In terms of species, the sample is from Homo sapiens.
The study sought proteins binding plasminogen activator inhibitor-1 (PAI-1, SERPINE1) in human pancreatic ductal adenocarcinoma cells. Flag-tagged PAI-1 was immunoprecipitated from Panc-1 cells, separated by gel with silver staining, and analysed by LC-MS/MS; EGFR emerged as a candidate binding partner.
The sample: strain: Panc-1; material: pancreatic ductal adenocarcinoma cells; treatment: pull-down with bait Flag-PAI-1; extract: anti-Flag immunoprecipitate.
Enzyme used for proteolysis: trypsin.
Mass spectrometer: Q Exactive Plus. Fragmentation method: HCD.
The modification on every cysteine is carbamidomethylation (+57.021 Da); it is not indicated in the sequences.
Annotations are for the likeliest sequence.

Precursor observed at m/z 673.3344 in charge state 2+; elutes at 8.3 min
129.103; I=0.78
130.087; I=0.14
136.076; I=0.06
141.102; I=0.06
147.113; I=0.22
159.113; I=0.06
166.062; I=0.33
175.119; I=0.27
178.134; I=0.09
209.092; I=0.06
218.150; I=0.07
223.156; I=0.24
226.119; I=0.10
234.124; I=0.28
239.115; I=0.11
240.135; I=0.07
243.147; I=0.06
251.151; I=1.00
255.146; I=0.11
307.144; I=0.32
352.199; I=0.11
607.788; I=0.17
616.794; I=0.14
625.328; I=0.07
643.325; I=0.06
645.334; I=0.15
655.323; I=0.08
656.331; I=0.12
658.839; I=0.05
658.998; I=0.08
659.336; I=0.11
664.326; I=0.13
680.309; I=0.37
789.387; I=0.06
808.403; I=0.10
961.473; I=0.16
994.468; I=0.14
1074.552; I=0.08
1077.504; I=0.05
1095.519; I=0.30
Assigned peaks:
147.11: y1
307.14: y2
680.31: y5
808.40: y6
994.47: y8
1095.52: y9
616.79: y10^2
251.15: b2
352.20: b3
129.10: y1-H2O
130.09: y1-NH3
1077.50: y9-H2O
607.79: y10-H2O^2
223.16: a2
664.33: precursor-H2O^2
239.12: internal HT
Candidate sequences:
  IHTGEKPFECK | 0.50
  LHTGEKPFECK | 0.50
The I/L forms fit the peaks equally well.